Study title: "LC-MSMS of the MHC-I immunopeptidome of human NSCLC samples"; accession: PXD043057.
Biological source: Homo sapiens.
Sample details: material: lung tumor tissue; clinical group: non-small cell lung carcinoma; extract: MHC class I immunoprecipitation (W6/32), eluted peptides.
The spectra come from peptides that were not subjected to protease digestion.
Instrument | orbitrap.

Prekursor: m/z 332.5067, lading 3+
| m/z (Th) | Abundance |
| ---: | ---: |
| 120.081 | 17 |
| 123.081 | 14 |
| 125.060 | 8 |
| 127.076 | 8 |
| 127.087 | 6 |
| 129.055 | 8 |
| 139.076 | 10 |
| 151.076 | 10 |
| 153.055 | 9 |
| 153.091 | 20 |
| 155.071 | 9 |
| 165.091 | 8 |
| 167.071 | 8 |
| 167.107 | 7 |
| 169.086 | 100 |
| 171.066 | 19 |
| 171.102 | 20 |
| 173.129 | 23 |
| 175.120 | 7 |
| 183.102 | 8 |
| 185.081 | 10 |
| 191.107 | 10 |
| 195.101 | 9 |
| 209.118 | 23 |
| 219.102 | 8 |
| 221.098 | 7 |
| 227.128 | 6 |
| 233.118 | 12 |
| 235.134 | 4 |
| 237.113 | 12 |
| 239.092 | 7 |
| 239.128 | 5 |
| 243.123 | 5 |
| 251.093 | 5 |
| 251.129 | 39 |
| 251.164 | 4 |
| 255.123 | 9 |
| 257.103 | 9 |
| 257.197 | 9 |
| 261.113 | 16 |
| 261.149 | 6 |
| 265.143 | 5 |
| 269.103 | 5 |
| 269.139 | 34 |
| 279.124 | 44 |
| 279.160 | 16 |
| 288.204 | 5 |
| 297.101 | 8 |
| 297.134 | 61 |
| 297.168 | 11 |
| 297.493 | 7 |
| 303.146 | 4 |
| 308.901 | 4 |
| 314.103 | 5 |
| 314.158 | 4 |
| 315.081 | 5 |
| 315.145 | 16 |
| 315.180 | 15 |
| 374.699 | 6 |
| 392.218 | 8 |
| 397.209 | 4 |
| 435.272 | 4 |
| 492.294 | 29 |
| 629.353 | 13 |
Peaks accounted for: 120.081 [imm. F]; 175.120 [y(1)]; 288.204 [y(2)]; 315.180 [y(5) 2+]; 392.218 [y(7) 2+]; 435.272 [y(3)]; 492.294 [y(4)]; 629.353 [y(5)]
First choice: DPGPHGFLR 90%
Elemental formula: C45H66N14O12; Calculated mass: 994.4985 Da; Precursor mass error: -0.2 ppm; Bond coverage: 6 of 8; Order taken from the database: D1-P2, G3-P4